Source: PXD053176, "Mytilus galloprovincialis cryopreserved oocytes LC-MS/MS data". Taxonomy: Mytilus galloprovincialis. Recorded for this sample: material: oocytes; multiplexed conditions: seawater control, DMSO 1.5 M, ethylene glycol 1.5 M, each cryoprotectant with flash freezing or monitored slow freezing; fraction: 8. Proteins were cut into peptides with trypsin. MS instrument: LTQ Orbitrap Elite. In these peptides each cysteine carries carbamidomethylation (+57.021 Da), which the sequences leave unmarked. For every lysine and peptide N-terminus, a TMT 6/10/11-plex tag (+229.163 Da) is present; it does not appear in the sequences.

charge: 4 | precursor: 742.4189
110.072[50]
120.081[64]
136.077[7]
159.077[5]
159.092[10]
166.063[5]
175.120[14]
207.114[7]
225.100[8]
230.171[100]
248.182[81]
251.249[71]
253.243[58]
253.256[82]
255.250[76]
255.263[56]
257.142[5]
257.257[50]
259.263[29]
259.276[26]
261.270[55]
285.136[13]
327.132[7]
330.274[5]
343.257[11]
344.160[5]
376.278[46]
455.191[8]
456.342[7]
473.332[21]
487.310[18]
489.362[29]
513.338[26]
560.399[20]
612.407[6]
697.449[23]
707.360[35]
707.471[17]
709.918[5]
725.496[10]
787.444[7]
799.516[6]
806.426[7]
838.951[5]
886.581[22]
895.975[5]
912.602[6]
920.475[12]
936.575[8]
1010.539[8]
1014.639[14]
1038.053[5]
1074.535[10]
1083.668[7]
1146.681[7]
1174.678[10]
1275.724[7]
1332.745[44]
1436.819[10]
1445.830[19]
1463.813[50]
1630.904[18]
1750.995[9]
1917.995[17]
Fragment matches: 376.278 (y1 +K) | 489.362 (y2 +L) | 560.399 (y3 +A) | 707.471 (y4 +F) | 936.575 (y7 +SAA) | 707.360 (b4) | 806.426 (b5 +V) | 920.475 (b6 +N) | 1463.813 (b8 +WK) | 1917.995 (b12) | 327.132 (internal PDN) | 455.191 (internal PDNQ) | 120.081 (immonium F) | 159.092 (immonium W) | 230.171 (tag ion)
Peptide candidates:
1. TNFDVNWKPDNQISAAFALK (0.99)
Precursor error: +6.6 ppm
Protein match: Uncharacterized protein (MGAL_10B061816, A0A8B6HNF3)
Protein positions: 12-31
Measured neutral mass: 2965.646 Da